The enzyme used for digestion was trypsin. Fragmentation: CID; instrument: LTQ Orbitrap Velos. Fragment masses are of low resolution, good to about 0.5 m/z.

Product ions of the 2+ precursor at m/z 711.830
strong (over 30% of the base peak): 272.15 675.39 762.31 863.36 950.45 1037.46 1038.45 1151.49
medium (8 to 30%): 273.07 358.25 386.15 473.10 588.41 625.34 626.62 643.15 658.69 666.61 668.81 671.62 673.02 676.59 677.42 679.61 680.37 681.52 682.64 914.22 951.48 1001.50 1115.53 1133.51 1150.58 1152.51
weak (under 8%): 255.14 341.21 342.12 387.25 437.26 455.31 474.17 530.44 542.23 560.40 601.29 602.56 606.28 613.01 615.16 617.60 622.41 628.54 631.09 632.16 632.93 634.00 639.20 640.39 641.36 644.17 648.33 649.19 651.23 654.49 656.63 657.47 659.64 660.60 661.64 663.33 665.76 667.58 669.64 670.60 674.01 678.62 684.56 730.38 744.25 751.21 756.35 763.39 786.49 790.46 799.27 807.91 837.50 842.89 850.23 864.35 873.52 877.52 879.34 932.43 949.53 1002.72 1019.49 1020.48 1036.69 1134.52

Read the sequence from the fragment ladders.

The neutral mass is 1421.645 Da for the 2+ precursor at m/z 711.830.

Series: y; read from: C-terminus; start: water plus a proton (19.018):
y2 272.15: +253.13 = possibly P + R
y3 387.25: +115.10 = D
y5 588.41: +201.16 = possibly N + S
y6 675.39: +86.98 = S
y7 762.31: +86.92 = S
y8 863.36: +101.05 = T
y9 950.45: +87.09 = S
y10 1037.46: +87.01 = S
y11 1150.58: +113.12 = L/I
Gap from the last y ion to MH+: 272.07 = an unread stretch

b series read N-terminus first; origin at a proton (1.007):
b ion 386.15: +385.14 = an unread stretch
b ion 473.10: +86.95 = S
b ion 560.40: +87.30 = S
b ion 949.53: +389.13 = an unread stretch
b ion 1151.49: +201.96 = possibly A + M, or D + S, or T + T
From the final b ion to the whole peptide (MH+ minus water): 253.15 = possibly P + R

Given the precursor mass, the b ion at 949.53 and the y ion at 588.41 break bonds that are 114.28 apart: N
Given the precursor mass, the b ion at 949.53 and the y ion at 387.25 break bonds that are 86.88 apart: S

Putting the steps together: {272.07}LSSTSSNSD{253.13}. This is not a full sequence. Mass does not tell L from I, so L stands for either.

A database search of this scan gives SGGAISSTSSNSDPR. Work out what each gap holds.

Gap 272.07 -> SGGA (272.112)
Gap 253.13 -> PR (253.154)
The whole peptide comes to 1421.638 Da, against 1421.645 measured.

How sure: secure, 99%
Peak labels: 272.15 (y2); 358.25 (a5); 386.15 (b5); 387.25 (y3); 455.31 (b6-H2O); 473.10 (b6); 542.23 (b7-H2O); 560.40 (b7); 588.41 (y5); 675.39 (y6); 730.38 (b9-H2O); 762.31 (y7); 763.39 (y7 M+1); 863.36 (y8); 864.35 (y8 M+1); 949.53 (b11); 950.45 (y9); 951.48 (y9 M+1); 1020.48 (y10-NH3); 1037.46 (y10); 1038.45 (y10 M+1); 1133.51 (b13-H2O or y11-NH3); 1150.58 (y11); 1151.49 (b13); 1152.51 (b13 M+1)